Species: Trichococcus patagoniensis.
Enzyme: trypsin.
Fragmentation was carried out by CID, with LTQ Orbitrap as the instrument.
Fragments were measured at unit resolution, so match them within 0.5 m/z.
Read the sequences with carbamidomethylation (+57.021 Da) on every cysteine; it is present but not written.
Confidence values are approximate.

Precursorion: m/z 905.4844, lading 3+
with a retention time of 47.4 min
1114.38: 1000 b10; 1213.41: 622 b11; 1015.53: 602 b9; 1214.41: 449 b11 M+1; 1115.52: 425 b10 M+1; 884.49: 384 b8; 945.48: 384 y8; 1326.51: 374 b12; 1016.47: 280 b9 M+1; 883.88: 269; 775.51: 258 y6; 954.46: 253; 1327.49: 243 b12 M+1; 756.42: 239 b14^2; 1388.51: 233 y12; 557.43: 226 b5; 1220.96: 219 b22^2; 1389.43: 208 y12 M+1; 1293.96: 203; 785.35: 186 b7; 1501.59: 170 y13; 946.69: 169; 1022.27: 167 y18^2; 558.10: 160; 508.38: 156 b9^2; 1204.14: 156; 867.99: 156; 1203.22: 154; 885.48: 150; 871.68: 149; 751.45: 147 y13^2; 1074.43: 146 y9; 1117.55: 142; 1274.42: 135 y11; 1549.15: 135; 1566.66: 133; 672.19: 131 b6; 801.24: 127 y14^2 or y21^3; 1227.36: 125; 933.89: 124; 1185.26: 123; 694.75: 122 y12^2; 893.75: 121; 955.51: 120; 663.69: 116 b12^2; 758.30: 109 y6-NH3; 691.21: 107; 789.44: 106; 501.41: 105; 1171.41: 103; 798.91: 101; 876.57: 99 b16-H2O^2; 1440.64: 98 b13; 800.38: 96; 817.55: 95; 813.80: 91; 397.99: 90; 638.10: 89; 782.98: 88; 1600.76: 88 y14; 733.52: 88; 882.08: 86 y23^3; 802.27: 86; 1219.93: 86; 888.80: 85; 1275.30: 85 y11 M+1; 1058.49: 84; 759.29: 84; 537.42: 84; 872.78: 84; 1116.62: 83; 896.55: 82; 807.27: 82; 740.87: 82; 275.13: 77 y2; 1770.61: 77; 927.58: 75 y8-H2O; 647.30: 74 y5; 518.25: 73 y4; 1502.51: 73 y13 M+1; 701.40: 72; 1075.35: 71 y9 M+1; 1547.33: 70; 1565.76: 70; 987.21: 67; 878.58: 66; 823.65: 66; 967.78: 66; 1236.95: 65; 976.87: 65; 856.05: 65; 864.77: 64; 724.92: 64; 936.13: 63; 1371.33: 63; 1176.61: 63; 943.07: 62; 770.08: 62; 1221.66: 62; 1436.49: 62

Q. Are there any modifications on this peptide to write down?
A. None.

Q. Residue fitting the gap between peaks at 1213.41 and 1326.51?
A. The distance between the peaks is 113.10, which fits the residue mass of leucine or isoleucine (L/I), 113.08.

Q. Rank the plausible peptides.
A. AIERSDIVMVVLNAEEGIQEQDKK (good, 90%)

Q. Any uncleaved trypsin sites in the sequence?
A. Missed cleavages: 2; C-terminal to R4 and K23.